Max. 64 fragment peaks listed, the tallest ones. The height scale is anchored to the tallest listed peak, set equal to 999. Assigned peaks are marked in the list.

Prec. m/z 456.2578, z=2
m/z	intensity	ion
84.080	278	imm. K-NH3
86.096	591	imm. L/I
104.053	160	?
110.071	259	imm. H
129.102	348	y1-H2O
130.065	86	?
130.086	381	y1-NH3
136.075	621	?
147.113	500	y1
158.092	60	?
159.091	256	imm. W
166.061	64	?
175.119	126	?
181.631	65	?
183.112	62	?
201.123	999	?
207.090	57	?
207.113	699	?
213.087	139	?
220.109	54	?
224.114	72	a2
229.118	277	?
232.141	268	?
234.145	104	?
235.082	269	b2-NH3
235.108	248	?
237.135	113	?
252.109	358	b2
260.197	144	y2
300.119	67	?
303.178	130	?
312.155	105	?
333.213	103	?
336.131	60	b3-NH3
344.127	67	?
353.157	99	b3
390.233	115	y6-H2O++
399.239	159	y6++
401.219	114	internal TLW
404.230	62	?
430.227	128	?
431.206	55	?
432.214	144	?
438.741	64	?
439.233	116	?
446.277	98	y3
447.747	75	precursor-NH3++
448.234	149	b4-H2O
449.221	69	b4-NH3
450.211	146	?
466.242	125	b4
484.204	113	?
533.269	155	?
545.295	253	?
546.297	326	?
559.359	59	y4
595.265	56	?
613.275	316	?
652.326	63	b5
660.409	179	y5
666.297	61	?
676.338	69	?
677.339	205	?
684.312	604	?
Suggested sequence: NHTLWLK
Confidence: 0.99
Elemental formula: C43H66N12O10 | Theoretical neutral mass: 910.5025 Da | Mass error: -1.6 ppm | Matched intensity: 39% | Bonds covered: 6 of 6 | Measured neutral mass: 910.501 Da

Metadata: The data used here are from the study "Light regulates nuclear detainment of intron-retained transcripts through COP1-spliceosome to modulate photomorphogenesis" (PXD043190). In terms of species, the sample is from Arabidopsis thaliana. The sample: genotype: DCS3 overexpression (HA tag); treatment: immunoprecipitation bait DCS3 (HA tag). Proteolysis: trypsin. Fragment spectra were generated by HCD and measured on Orbitrap Fusion.